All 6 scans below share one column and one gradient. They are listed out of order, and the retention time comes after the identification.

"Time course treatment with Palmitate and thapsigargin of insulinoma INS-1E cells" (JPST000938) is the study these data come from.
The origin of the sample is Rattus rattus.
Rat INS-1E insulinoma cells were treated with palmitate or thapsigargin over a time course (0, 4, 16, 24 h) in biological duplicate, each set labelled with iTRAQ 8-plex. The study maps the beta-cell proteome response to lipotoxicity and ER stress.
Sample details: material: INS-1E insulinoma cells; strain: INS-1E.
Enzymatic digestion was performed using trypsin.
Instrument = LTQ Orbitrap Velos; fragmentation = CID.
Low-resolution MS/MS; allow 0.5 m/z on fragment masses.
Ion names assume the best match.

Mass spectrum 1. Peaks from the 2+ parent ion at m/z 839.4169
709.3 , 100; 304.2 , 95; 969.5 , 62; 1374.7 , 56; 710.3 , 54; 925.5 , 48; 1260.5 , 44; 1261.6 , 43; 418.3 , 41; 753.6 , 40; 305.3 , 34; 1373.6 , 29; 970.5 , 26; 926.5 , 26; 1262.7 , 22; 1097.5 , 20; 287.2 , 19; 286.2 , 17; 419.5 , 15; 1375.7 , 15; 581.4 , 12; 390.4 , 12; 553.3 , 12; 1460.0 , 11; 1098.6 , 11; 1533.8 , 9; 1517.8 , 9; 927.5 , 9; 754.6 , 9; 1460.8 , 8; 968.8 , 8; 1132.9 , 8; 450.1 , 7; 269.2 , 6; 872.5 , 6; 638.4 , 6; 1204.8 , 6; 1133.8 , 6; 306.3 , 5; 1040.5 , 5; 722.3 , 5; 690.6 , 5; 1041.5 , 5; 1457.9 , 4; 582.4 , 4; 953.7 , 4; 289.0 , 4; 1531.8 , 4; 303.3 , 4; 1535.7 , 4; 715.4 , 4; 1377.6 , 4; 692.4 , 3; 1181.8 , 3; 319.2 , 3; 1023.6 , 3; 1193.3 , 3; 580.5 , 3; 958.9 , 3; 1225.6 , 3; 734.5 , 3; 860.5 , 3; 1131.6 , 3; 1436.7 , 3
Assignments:
y5	709.3
y2	304.2
b6	969.5
b9	1374.7
y5 M+1	710.3
y7	925.5
y10	1260.5
y10 M+1	1261.6
b1	418.3
b4	753.6
b6 M+1	970.5
y7 M+1	926.5
y9	1097.5
y2-NH3	287.2
y2-H2O	286.2
b1 M+1	419.5
b9 M+1	1375.7
b2	581.4
a1	390.4
a2	553.3
y9 M+1	1098.6
b4 M+1	754.6
b3	638.4
y8	1040.5
b2 M+1	582.4
y5-NH3	692.4
y8-NH3	1023.6
Likeliest peptide: [+304.2054]-LYGDTDYLEER
Estimated confidence: firm
Not ruled out: none
Recorded at 40.1 min

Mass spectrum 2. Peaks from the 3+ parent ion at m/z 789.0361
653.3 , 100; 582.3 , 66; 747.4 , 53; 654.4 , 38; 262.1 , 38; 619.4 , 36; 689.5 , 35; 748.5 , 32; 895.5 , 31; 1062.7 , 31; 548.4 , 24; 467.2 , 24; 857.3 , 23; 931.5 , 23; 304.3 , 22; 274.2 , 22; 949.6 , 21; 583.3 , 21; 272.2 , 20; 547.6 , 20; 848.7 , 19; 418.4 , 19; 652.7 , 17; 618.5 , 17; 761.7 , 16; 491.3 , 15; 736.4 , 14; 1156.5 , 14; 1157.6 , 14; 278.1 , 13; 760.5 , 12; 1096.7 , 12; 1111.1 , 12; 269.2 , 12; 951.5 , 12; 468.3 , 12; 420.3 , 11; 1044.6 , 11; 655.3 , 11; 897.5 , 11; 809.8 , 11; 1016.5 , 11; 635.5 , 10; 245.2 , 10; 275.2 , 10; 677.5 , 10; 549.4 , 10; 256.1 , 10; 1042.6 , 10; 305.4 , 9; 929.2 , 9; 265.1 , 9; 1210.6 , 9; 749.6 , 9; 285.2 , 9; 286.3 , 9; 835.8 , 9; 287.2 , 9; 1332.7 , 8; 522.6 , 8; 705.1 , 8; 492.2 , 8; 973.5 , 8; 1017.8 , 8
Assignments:
y5	653.3
y4	582.3
b4	747.4
y5 M+1	654.4
b3	619.4
b4 M+1	748.5
y7	895.5
b7	1062.7
y3	467.2
b12^2+	857.3
b6-H2O	931.5
y2	304.3
b6	949.6
y4 M+1	583.3
y10^2+	652.7
b2	491.3
y9	1156.5
b1	420.3
b7-H2O	1044.6
y13^2+	809.8
y8	1042.6
y16^2+	973.5
Likeliest peptide: [+304.2054]-DAQQTTLM[+15.9949]NM[+15.9949]EIADYER
Estimated confidence: firm
Not ruled out: none
Recorded at 36.0 min

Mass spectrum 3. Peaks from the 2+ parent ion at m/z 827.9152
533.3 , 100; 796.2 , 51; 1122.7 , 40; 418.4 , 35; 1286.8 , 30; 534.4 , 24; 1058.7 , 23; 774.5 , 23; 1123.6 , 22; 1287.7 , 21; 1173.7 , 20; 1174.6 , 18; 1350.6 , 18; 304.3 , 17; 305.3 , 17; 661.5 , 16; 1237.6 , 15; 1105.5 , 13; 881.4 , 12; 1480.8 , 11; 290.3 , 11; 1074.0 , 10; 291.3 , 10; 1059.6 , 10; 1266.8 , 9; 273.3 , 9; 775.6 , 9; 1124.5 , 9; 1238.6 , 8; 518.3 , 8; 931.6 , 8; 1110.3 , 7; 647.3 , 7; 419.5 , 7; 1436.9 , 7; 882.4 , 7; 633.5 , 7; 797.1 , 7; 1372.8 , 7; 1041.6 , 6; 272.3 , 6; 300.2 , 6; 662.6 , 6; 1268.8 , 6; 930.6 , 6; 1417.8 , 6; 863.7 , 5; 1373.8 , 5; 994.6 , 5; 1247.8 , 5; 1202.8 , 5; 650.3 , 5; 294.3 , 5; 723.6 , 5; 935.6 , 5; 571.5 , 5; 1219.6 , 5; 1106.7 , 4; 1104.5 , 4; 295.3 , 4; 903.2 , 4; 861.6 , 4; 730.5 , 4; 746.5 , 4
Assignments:
b2	533.3
y9	1122.7
b1	418.4
b2 M+1	534.4
b4	774.5
y9 M+1	1123.6
b3	661.5
y10	1237.6
y9-NH3	1105.5
y7	881.4
b10	1480.8
y2	290.3
b8	1266.8
y2-NH3	273.3
b4 M+1	775.6
y10 M+1	1238.6
y4	518.3
y5	647.3
b1 M+1	419.5
y7 M+1	882.4
a3	633.5
y2-H2O	272.3
b3 M+1	662.6
y8	994.6
y10-H2O	1219.6
y9-NH3 M+1	1106.7
b5	861.6
a4	746.5
Likeliest peptide: [+304.2054]-IDQISM[+15.9949]EEVDR
Estimated confidence: firm
Not ruled out: none
Recorded at 36.2 min

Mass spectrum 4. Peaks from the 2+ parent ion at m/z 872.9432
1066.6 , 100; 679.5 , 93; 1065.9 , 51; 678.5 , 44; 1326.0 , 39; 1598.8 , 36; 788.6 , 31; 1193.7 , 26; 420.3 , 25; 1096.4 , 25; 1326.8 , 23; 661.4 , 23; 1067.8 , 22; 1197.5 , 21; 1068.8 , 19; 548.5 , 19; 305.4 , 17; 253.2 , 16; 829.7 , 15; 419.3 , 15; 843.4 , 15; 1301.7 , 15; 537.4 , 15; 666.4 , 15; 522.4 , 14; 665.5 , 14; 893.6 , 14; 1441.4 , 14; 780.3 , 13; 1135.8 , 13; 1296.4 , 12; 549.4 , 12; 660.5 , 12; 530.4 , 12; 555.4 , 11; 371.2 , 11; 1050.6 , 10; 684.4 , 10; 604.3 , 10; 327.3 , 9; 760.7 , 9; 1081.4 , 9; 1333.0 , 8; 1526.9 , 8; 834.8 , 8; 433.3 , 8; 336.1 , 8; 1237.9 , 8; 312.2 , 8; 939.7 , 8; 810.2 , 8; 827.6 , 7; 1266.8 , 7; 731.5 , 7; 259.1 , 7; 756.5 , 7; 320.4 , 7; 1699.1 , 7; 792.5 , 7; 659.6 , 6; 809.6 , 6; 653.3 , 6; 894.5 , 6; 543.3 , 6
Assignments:
y6	1066.6
b4	679.5
y9	1326.0
y4-H2O	788.6
b1	420.3
b4-H2O	661.4
y6 M+1	1067.8
b8	1197.5
y2	548.5
y3-NH3	660.5
y2-H2O	530.4
b7-H2O	1050.6
y1-H2O	433.3
b6	939.7
a9	1266.8
y3-H2O	659.6
Likeliest peptide: [+304.2054]-DGSDPYEEPK[+304.2054]
Estimated confidence: good
Not ruled out: none
Recorded at 16.0 min

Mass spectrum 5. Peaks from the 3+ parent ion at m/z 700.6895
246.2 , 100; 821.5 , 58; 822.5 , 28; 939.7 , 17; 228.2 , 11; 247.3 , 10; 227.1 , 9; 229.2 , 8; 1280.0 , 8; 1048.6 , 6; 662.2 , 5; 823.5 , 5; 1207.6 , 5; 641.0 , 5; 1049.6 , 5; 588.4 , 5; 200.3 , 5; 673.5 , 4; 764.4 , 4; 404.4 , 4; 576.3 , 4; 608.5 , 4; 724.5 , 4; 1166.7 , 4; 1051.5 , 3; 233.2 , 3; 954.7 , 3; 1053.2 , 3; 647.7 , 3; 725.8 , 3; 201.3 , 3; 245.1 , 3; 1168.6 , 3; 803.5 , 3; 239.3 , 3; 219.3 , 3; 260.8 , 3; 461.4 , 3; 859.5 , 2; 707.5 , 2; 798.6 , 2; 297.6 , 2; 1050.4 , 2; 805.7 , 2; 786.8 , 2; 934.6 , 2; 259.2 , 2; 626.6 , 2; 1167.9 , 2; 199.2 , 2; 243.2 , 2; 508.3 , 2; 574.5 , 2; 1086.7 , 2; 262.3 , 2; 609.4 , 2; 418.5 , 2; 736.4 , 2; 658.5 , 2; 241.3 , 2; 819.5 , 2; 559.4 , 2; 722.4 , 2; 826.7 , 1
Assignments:
y2	246.2
y7	821.5
y7 M+1	822.5
b6	939.7
y2-H2O	228.2
y9	1048.6
y9 M+1	1049.6
b1	404.4
b3	608.5
y6	724.5
b8	1166.7
b15-H2O^2+	954.7
y7-H2O	803.5
b2	461.4
y6-NH3	707.5
y8	934.6
b8 M+1	1167.9
b3 M+1	609.4
Likeliest peptide: [+304.2054]-VGFSEDINLPESFDAR
Estimated confidence: firm
Not ruled out: none
Recorded at 46.3 min

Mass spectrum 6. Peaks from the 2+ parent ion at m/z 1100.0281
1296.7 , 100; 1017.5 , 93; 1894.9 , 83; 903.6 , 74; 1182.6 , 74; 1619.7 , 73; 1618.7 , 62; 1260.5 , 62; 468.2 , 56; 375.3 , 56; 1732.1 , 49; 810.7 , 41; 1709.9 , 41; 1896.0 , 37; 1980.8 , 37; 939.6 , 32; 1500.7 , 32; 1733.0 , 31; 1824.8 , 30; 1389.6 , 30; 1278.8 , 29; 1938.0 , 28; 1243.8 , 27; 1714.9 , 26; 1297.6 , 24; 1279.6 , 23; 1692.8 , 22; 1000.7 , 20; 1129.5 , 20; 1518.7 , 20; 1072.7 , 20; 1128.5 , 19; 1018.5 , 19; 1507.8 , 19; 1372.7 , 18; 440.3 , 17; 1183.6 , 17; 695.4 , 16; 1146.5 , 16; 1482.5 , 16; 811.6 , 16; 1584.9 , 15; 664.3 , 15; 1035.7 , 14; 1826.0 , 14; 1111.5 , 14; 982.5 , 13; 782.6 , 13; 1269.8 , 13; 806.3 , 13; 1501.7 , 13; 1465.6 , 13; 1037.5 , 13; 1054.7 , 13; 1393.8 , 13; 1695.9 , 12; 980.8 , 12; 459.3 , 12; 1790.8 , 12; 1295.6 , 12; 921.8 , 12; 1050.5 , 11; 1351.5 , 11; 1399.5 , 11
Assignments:
b8	1296.7
y9	1017.5
y8	903.6
b7	1182.6
y14 M+1	1619.7
y14	1618.7
y11	1260.5
b1	468.2
y3	375.3
y15	1732.1
b4	810.7
b12	1709.9
b5	939.6
y13-NH3	1500.7
y15 M+1	1733.0
b13	1824.8
y12	1389.6
b14	1938.0
y15-NH3	1714.9
b8 M+1	1297.6
b12-NH3	1692.8
y10-NH3	1129.5
y10-H2O	1128.5
y9 M+1	1018.5
b10	1507.8
y12-NH3	1372.7
a1	440.3
b7 M+1	1183.6
y12^2+	695.4
y10	1146.5
b4 M+1	811.6
b3-H2O	664.3
b6-H2O	1035.7
b13 M+1	1826.0
a4	782.6
y13-NH3 M+1	1501.7
b9	1393.8
Likeliest peptide: [+304.2054]-YITQENENPNSDDISR
Estimated confidence: firm
Not ruled out: none
Recorded at 31.1 min